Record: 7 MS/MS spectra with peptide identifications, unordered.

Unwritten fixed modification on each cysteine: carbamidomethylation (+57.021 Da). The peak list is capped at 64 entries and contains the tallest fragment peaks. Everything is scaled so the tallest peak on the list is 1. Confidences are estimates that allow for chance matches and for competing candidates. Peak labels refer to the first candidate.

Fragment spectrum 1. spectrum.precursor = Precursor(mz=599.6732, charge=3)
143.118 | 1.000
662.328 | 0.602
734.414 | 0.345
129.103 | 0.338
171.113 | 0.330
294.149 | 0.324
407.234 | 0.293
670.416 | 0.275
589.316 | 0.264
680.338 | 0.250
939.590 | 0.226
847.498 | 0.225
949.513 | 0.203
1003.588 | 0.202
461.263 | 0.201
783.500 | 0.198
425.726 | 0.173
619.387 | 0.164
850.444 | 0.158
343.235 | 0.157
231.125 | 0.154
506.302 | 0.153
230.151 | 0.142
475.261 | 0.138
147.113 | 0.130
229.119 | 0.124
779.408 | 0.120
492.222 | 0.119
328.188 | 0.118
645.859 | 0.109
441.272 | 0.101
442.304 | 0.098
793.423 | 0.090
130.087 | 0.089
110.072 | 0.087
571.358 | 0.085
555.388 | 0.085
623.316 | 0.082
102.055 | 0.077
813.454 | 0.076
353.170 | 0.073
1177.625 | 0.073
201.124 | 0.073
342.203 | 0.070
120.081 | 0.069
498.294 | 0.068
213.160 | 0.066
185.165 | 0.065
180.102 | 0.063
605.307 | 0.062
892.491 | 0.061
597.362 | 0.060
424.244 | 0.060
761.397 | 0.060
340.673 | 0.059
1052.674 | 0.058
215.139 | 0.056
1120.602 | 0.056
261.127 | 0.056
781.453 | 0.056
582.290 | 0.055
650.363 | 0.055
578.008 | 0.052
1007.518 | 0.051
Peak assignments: 147.113 [y1] | 294.149 [y2] | 407.234 [y3] | 506.302 [y4] | 619.387 [y5] | 734.414 [y6] | 847.498 [y7] | 1003.588 [y9] | 813.454 [y14 2+] | 171.113 [b2] | 680.338 [b6] | 340.673 [b6 2+] | 793.423 [b7] | 850.444 [b8] | 425.726 [b8 2+] | 949.513 [b9] | 475.261 [b9 2+] | 1177.625 [b11] | 589.316 [b11 2+] | 645.859 [b12 2+] | 129.103 [y1-H2O] | 130.087 [y1-NH3] | 230.151 [y2-CH4SO] | 343.235 [y3-CH4SO] | 442.304 [y4-CH4SO] | 555.388 [y5-CH4SO] | 670.416 [y6-CH4SO] | 783.500 [y7-CH4SO] | 939.590 [y9-CH4SO] | 1052.674 [y10-CH4SO] | 781.453 [y14-CH4SO 2+] | 662.328 [b6-H2O] | 143.118 [a2] | 578.008 [parent-CH4SO 3+] | 185.165 [int VI-CO] | 201.124 [int ID-CO] | 213.160 [int VI] | 229.119 [int ID] | 261.127 [int LM[Oxidation]] | 328.188 [int VID] | 342.203 [int IDL] | 441.272 [int VIDL] | 102.055 [immonium E] | 110.072 [immonium H]
Top hit: GLEDKHIGVIDLVLM[Oxidation]K at M+1 (99%)

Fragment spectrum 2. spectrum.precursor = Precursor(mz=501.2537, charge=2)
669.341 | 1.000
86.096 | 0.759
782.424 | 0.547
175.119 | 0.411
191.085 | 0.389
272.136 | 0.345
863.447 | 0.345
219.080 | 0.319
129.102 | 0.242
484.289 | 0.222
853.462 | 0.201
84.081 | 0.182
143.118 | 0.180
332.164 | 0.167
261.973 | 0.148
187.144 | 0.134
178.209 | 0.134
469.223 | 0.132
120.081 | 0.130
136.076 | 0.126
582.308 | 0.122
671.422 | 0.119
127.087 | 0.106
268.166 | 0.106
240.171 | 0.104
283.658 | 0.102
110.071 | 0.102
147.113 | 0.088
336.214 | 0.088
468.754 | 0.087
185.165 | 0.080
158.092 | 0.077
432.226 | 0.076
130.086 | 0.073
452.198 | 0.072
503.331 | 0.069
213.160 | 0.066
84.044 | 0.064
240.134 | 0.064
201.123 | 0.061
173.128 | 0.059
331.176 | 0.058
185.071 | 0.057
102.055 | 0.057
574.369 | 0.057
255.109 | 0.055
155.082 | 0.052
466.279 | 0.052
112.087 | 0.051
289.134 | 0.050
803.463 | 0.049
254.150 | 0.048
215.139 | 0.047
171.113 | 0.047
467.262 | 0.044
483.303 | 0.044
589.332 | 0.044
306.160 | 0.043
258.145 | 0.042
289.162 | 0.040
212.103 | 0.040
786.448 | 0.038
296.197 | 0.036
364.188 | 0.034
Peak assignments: 175.119 [y1] | 306.160 [y2] | 469.223 [y3] | 582.308 [y4] | 669.341 [y5] | 782.424 [y6] | 853.462 [y7] | 219.080 [b2] | 332.164 [b3] | 158.092 [y1-NH3] | 289.134 [y2-NH3] | 452.198 [y3-NH3] | 155.082 [b2-CH4SO] | 268.166 [b3-CH4SO] | 191.085 [a2] | 468.754 [parent-CH4SO 2+] | 173.128 [int IS-CO] | 201.123 [int IS] | 364.188 [int SLY] | 86.096 [immonium L/I] | 112.087 [immonium R-NH3] | 136.076 [immonium Y]
Top hit: M[Oxidation]AISLYMR at M+1 (99%)

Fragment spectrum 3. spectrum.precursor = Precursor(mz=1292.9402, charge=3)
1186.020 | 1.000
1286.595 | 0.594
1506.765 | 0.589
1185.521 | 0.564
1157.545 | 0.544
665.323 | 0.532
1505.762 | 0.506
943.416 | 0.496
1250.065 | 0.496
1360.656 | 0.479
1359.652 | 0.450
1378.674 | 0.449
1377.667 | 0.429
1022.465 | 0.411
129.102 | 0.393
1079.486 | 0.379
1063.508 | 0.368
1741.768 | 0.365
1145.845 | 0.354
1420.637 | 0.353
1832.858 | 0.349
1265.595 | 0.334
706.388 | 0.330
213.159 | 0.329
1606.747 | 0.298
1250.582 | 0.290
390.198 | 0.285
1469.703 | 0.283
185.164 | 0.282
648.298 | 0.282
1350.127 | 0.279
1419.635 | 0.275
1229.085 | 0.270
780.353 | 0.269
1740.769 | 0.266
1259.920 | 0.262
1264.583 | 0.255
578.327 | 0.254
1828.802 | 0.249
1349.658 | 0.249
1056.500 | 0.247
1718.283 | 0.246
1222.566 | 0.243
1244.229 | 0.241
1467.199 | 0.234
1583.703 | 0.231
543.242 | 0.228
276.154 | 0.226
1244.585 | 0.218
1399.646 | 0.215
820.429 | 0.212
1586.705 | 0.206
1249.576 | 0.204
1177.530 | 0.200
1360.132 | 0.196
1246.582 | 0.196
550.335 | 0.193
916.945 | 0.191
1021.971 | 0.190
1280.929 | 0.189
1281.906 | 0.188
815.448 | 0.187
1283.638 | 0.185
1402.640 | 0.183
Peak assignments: 276.154 [y2] | 390.198 [y3] | 665.323 [y5] | 780.353 [y6] | 943.416 [y7] | 1056.500 [y8] | 1157.545 [y9] | 1419.635 [y11] | 1740.769 [y14] | 1021.971 [y17 2+] | 1079.486 [y18 2+] | 1185.521 [y20 2+] | 1249.576 [y21 2+] | 213.159 [b2] | 578.327 [b5] | 706.388 [b6] | 820.429 [b7] | 1063.508 [b9] | 1264.583 [b11] | 1377.667 [b12] | 1505.762 [b13] | 1832.858 [b16] | 916.945 [b16 2+] | 1359.652 [b24 2+] | 129.102 [y1-H2O] | 648.298 [y5-NH3] | 1246.582 [b11-H2O] | 1360.656 [b12-NH3] | 185.164 [a2] | 550.335 [a5] | 1286.595 [parent-NH3 3+] | 543.242 [int PDDSK] | 1022.465 [y17 2+ M+1] | 1186.020 [y20 2+ M+1] | 1250.065 [y21 2+ M+1] | 1250.582 [y21 2+ M+2] | 1265.595 [b11 M+1] | 1360.132 [b24 2+ M+1] | 1378.674 [b12 M+1] | 1420.637 [y11 M+1] | 1506.765 [b13 M+1] | 1741.768 [y14 M+1]
Top hit: VLLDHQNNENSIKPDDSKSGTYFDTIYN[Deamidated]QFNEK at M+2 (98%)

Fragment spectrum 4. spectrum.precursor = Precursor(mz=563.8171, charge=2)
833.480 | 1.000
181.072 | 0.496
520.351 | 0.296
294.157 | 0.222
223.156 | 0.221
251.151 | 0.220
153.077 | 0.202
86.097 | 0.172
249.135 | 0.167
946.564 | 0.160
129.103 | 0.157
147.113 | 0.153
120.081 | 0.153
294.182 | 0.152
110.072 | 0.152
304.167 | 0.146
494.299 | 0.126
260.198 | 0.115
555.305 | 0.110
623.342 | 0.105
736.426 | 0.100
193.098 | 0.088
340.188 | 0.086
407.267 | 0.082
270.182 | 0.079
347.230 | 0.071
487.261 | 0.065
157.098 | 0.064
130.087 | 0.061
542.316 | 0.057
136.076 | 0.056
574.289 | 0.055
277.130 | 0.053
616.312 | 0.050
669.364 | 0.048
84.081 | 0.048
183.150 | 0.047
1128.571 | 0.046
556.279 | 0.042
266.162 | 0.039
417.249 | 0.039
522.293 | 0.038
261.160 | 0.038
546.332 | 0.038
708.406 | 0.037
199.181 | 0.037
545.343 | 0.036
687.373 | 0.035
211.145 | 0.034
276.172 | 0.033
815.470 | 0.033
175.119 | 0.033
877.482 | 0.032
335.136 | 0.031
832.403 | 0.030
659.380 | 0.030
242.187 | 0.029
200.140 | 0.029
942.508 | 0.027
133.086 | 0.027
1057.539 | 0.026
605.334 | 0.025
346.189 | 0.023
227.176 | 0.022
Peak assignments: 147.113 [y1] | 260.198 [y2] | 347.230 [y3] | 494.299 [y4] | 623.342 [y5] | 736.426 [y6] | 833.480 [y7] | 946.564 [y8] | 129.103 [y1-H2O] | 130.087 [y1-NH3] | 242.187 [y2-H2O] | 605.334 [y5-H2O] | 815.470 [y7-H2O] | 340.188 [int PIE] | 487.261 [int PIEF] | 574.289 [int PIEFS] | 687.373 [int PIEFSL] | 84.081 [immonium K-NH3] | 86.097 [immonium L/I] | 110.072 [immonium H] | 120.081 [immonium F]
Top hit: [Acetyl]-HLPIEFSLK at M+1 (99%)

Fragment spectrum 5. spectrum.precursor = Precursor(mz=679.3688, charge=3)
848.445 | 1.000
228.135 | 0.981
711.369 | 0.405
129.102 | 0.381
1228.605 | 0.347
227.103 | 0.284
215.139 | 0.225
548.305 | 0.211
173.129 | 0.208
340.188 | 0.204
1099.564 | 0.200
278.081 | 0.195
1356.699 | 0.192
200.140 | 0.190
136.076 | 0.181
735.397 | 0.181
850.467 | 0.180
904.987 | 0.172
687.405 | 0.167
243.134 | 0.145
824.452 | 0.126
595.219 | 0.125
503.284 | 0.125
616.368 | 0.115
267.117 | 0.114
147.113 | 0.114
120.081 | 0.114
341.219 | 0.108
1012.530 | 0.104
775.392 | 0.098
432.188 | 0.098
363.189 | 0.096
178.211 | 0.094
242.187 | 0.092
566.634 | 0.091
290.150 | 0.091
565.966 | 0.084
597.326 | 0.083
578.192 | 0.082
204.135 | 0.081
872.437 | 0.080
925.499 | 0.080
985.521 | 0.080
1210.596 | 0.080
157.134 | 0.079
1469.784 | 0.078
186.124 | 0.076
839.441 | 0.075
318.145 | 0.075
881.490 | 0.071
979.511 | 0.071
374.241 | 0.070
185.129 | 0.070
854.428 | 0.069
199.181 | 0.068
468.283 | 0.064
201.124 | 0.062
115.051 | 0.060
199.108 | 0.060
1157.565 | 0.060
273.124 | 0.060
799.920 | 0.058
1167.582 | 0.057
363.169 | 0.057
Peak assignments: 147.113 [y1] | 363.189 [y3] | 548.305 [y5] | 711.369 [y6] | 824.452 [y7] | 925.499 [y8] | 1012.530 [y9] | 1099.564 [y10] | 1228.605 [y11] | 1356.699 [y12] | 1469.784 [y13] | 735.397 [y13 2+] | 799.920 [y14 2+] | 848.445 [y15 2+] | 565.966 [y15 3+] | 904.987 [y16 2+] | 129.102 [y1-H2O] | 1210.596 [y11-H2O] | 839.441 [y15-H2O 2+] | 503.284 [b9-H2O 2+] | 597.326 [b11-H2O 2+] | 186.124 [int GK] | 199.108 [int PE-CO] | 215.139 [int TI] | 227.103 [int PE] | 242.187 [int LK] | 243.134 [int EL] | 340.188 [int LPE] | 468.283 [int PELK] | 136.076 [immonium Y]
Top hit: [Acetyl]-AILPELKESSTIYGKTDK at M+1 (99%)

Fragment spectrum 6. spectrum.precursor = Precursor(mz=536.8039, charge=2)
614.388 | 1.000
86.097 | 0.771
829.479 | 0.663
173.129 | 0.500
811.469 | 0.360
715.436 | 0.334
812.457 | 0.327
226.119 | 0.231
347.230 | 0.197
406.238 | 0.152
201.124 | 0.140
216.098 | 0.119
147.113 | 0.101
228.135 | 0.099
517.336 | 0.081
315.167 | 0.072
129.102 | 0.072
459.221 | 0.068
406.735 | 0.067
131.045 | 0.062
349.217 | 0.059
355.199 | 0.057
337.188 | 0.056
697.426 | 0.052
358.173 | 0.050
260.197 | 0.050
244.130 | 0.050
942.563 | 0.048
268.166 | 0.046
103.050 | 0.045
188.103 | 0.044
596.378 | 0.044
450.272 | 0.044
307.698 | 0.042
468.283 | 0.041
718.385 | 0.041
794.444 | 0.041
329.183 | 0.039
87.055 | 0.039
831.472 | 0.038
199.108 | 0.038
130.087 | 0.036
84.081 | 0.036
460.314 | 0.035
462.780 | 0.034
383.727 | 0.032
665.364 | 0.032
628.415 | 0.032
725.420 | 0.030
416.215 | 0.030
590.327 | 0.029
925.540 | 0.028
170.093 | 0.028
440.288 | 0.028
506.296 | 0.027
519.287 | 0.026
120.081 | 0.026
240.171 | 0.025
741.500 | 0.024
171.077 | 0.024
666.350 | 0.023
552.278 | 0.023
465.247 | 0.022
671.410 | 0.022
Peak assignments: 147.113 [y1] | 260.197 [y2] | 347.230 [y3] | 460.314 [y4] | 517.336 [y5] | 614.388 [y6] | 307.698 [y6 2+] | 715.436 [y7] | 829.479 [y8] | 942.563 [y9] | 129.102 [y1-H2O] | 130.087 [y1-NH3] | 596.378 [y6-H2O] | 697.426 [y7-H2O] | 349.217 [y7-H2O 2+] | 811.469 [y8-H2O] | 812.457 [y8-NH3] | 406.238 [y8-H2O 2+] | 925.540 [y9-NH3] | 462.780 [y9-H2O 2+] | 329.183 [a3] | 173.129 [int IS-CO] | 188.103 [int NT-CO] | 199.108 [int TP] | 201.124 [int IS] | 216.098 [int NT] | 228.135 [int IN] | 268.166 [int PGI] | 355.199 [int PGIS] | 468.283 [int PGISL] | 84.081 [immonium K-NH3] | 86.097 [immonium L/I] | 87.055 [immonium N] | 406.735 [y8-H2O 2+ M+1]
Top hit: [Acetyl]-SINTPGISLK at M+1 (90%)

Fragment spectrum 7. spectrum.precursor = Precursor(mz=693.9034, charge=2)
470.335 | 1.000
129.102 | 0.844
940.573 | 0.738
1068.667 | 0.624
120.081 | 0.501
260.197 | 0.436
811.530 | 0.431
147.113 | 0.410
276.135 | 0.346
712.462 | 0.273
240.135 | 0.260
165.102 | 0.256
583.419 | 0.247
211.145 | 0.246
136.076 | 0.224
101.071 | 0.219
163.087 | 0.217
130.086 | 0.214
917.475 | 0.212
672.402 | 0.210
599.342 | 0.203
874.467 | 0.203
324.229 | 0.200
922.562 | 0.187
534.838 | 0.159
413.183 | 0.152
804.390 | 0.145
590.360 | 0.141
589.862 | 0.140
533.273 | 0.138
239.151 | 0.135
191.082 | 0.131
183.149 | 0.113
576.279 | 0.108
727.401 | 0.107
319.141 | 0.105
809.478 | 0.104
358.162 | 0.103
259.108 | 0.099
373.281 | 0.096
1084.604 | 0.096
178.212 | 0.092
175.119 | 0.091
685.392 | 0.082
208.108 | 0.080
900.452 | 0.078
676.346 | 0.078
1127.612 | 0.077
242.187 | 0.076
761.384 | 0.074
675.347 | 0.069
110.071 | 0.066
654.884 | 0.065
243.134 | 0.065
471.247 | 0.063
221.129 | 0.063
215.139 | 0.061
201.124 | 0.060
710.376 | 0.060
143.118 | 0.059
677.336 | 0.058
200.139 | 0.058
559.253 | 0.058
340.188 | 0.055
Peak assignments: 147.113 [y1] | 260.197 [y2] | 373.281 [y3] | 470.335 [y4] | 583.419 [y5] | 712.462 [y6] | 811.530 [y7] | 940.573 [y8] | 1068.667 [y9] | 534.838 [y9 2+] | 129.102 [y1-H2O] | 130.086 [y1-NH3] | 242.187 [y2-H2O] | 922.562 [y8-H2O] | 590.360 [y10-H2O 2+] | 685.392 [parent-NH3 2+] | 183.149 [int LP-CO] | 211.145 [int LP] | 215.139 [int EL-CO] | 243.134 [int EL] | 324.229 [int LPL] | 340.188 [int ELP] | 358.162 [int EVE] | 471.247 [int EVEL] | 120.081 [immonium F]
Top hit: [Acetyl]-FQ[Deamidated]KEVELPLLK (90%)

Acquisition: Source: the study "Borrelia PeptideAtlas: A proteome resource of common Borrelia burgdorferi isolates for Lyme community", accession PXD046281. The sample was sourced from Borreliella burgdorferi.